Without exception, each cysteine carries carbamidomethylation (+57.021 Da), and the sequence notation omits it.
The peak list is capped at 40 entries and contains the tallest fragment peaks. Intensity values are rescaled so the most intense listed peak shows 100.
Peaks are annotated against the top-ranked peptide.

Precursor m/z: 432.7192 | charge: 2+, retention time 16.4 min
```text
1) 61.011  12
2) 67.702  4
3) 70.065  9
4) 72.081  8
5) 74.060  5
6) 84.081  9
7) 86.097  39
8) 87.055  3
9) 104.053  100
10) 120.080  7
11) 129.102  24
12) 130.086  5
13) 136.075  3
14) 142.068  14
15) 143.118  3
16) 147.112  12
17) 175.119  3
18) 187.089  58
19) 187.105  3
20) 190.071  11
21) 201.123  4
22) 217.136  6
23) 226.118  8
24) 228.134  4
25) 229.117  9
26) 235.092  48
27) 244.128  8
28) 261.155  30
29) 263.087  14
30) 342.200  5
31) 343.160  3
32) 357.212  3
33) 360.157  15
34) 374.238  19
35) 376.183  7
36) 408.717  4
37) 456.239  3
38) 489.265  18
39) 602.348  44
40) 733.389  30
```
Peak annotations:
* 147.11 = y(1)
* 261.16 = y(2)
* 374.24 = y(3)
* 489.27 = y(4)
* 602.35 = y(5)
* 733.39 = y(6)
* 263.09 = b(2)
* 129.10 = y(1)-H2O
* 130.09 = y(1)-NH3
* 244.13 = y(2)-NH3
* 357.21 = y(3)-NH3
* 235.09 = a(2)
* 201.12 = internal-LD-CO
* 228.13 = internal-LN
* 229.12 = internal-LD
* 342.20 = internal-LDL
* 343.16 = internal-DLN
* 360.16 = internal-MLD
* 84.08 = imm. K-NH3
* 86.10 = imm. L/I
* 87.06 = imm. N
* 104.05 = imm. M
Interpretation: MMLDLNK
Assignment confidence: high, 99%
Next best: none
Mods: none | Matched intensity: 73% | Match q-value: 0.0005 | Neutral mass: 863.424 Da | Order not fixed by the main ion series: none

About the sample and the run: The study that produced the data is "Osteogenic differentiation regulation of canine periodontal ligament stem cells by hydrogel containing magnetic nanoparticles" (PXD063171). organism=Canis lupus lupus. Conditions of this sample: material: periodontal ligament stem cells. The digesting enzyme was trypsin. Spectrometer: Q Exactive.